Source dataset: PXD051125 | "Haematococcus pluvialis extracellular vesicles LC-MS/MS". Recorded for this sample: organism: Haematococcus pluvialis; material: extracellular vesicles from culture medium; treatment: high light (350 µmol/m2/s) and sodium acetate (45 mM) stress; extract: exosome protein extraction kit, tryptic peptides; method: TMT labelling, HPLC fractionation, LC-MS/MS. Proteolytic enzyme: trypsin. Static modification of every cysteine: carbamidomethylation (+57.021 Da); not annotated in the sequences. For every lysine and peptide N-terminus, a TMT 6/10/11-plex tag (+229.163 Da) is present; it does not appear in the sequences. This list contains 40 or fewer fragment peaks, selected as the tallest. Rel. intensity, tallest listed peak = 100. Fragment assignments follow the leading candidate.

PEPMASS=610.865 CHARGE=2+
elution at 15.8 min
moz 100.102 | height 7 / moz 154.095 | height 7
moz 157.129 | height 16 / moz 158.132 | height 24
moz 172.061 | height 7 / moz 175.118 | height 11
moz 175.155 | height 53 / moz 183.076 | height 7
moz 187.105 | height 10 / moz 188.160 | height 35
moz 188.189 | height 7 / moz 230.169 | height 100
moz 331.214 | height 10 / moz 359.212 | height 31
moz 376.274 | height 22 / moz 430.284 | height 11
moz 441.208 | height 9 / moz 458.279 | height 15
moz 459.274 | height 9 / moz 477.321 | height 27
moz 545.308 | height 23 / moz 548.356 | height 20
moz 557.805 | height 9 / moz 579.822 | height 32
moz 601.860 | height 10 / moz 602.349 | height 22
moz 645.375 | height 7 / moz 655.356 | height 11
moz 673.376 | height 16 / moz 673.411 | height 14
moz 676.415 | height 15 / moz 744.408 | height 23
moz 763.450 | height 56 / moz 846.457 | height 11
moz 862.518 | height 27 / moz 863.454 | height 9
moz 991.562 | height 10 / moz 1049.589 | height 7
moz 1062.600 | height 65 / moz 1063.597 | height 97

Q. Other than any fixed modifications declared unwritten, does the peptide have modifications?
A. Modifications to report: none.

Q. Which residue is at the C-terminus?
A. It is lysine (K).

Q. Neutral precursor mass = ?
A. A neutral mass of 1219.715 Da follows from (m/z − 1.00728) × 2.

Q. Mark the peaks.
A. 230.169 [whole tag], 331.214 [a1], 359.212 [b1], 376.274 [y1], 430.284 [a2], 458.279 [b2], 477.321 [y2], 545.308 [b3], 548.356 [y3], 601.860 [parent-H2O^2], 602.349 [parent-NH3^2], 645.375 [a4], 655.356 [b4-H2O], 673.376 [b4], 676.415 [y4], 744.408 [b5], 763.450 [y5], 862.518 [y6]

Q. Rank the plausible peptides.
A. EVSQATK
Est. probability: 0.99

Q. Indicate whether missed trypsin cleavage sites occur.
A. No.

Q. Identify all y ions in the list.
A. y1, y2, y3, y4, y5 and y6.

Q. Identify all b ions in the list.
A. b1, b2, b3, b4 and b5.

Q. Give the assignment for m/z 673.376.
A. The peak at m/z 673.376 is the ion b4, which here means the first 4 residues (EVSQ), charge 1+.